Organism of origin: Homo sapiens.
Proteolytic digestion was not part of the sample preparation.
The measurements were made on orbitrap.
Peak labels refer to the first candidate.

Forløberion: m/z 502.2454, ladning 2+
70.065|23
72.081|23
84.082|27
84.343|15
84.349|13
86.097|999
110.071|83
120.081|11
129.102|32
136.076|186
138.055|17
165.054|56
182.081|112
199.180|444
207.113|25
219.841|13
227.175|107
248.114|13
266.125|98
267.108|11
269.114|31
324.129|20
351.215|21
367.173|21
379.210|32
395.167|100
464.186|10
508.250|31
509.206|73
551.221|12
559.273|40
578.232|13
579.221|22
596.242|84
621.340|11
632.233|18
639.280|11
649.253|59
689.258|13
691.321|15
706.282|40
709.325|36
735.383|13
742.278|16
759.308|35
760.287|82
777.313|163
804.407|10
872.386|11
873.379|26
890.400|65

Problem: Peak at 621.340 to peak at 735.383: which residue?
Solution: The distance between the peaks is 114.043, which fits the residue mass of asparagine (N), 114.043.

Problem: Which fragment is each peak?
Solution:
y1 +Y	182.081
y2 +S	269.114
y5 +HEN	649.253
y6 +G	706.282
y7 +A	777.313
y8 +L	890.400
b2 +IL	227.175
b6	621.340
b7 +N	735.383
y5-NH3	632.233
y6-NH3	689.258
y7-H2O	759.308
y7-NH3	760.287
y8-H2O	872.386
y8-NH3	873.379
b8-H2O	804.407
a2	199.180
int(AGH)	266.125
int(HE)	267.108
int(GHE)	324.129
int(LAGH)	379.210
int(AGHE)	395.167
L/I immonium	86.097
H immonium	110.071
Y immonium	136.076

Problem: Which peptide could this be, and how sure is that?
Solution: ILAGHENSY
How sure: 99%

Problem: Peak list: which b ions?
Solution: b2, b6 and b7.

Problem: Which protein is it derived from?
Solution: Mitogen-activated protein kinase kinase kinase kinase 3 (MAP4K3, Q8IVH8), residues 886 to 894 (not unique: other genes encoding it, 1).